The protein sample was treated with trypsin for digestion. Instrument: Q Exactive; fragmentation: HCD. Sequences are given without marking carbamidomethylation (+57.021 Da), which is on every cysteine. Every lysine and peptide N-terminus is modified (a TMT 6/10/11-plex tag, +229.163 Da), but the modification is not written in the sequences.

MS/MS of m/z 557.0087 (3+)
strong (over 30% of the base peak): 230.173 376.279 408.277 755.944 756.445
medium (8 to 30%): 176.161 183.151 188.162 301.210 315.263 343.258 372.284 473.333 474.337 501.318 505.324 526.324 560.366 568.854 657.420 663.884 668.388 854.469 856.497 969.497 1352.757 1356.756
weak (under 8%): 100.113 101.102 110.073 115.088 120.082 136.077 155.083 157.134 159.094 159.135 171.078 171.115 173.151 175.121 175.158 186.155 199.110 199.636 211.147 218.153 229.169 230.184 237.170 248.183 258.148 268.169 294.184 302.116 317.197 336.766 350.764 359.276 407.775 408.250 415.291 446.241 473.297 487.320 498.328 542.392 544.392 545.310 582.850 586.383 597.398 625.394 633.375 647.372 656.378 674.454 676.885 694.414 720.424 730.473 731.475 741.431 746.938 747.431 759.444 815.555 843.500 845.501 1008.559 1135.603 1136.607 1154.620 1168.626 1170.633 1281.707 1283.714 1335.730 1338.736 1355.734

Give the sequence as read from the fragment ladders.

The 3+ precursor ion, m/z 557.0087, has neutral mass 1668.004 Da.

y series read C-terminus first; origin at water plus a proton (19.018):
y1 376.279: +357.261 = K(+229.16)
y2 505.324: +129.045 = E
y3 668.388: +163.064 = Y
y4 854.469: +186.081 = W
y5 969.497: +115.028 = D
Between the last y ion and the whole peptide (MH+): 699.51 = a gap (could be K(+229.16) + L/I, after taking off the terminal +229.16, in either order)

Starting from a proton (1.007), the b series reads from the N-terminus:
b1 343.258: +342.251 = L/I with the terminal +229.16
b3 815.555: +472.297 = a gap (could be D + K(+229.16), in either order)

The complement of y 969.497 lies 357.26 from b 343.258: K(+229.16)

The assignment is IKDWYEK, and calculation gives its mass as 1667.986 Da. Note that the steps do not separate L from I.

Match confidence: very strong
Matched peaks: 230.173 = tag ion, 408.277 = b3++, 376.279 = y1, 854.469 = y4, 505.324 = y2, 668.388 = y3, 343.258 = b1, 663.884 = y6++, 315.263 = a1, 969.497 = y5, 501.318 = b4++, 136.077 = imm Y, 815.555 = b3, 647.372 = b6++, 582.850 = b5++, 350.764 = b2++, 159.094 = imm W